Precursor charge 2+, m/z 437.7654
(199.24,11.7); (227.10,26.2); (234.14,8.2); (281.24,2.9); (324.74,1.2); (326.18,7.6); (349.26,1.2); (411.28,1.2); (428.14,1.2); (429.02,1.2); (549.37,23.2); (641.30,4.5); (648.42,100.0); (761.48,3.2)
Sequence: ILVISDSK
Match confidence: secure, 99%
Other possibilities: none close
Elemental formula: C39H71N9O13; Mass error: -1.0 ppm; Bonds covered: 5 of 7; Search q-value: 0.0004; Measured neutral mass: 873.516 Da
What each peak is:
199.24  a2
227.10  b2
234.14  y2
326.18  b3
349.26  y3
549.37  y5
641.30  b6
648.42  y6
761.48  y7

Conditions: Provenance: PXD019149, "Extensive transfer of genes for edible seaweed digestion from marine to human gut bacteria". The sample was prepared from Bacteroides thetaiotaomicron. Enzyme: trypsin. For these measurements the instrument was LTQ Orbitrap Classic and fragmentation was done by CID. Fragment tolerance: 0.5 m/z.